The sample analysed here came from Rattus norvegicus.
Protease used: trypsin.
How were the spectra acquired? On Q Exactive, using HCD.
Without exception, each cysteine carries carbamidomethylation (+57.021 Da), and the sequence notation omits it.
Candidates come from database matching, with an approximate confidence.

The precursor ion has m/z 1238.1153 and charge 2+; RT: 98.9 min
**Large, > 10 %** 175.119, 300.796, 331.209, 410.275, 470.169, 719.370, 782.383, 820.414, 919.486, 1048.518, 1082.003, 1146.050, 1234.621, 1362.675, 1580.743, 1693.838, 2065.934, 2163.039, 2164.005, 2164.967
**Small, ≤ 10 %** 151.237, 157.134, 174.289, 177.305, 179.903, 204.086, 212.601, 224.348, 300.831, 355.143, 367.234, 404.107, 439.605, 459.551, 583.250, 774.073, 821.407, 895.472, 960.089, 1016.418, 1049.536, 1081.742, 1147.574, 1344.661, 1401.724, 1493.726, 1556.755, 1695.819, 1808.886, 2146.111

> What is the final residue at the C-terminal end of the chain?
Residue: arginine (R).

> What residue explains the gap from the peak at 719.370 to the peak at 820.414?
Difference 101.044, in line with threonine (T) (residue mass 101.048).

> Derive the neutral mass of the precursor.
First m/z − 1.00728, then × 2: 2474.216 Da.

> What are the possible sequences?
ALKPPCDLSMQSVEVTGTTEGVR
Confidence: 0.99

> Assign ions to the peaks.
1082.003 [y20++], 2163.039 [y20], 470.169 [int. PPCD], 2065.934 [y19], 1234.621 [y12], 1693.838 [y16], 1048.518 [y10], 1580.743 [y15], 919.486 [y9], 410.275 [b4], 820.414 [y8], 1362.675 [y13], 782.383 [b7], 175.119 [y1], 1146.050 [y21++], 331.209 [y3], 719.370 [y7], 1493.726 [y14], 895.472 [b8], 355.143 [int. PPC], 583.250 [int. PPCDL], 1808.886 [y17], 1147.574 [y11], 157.134 [a2], 1556.755 [b14], 1344.661 [y13-H2O]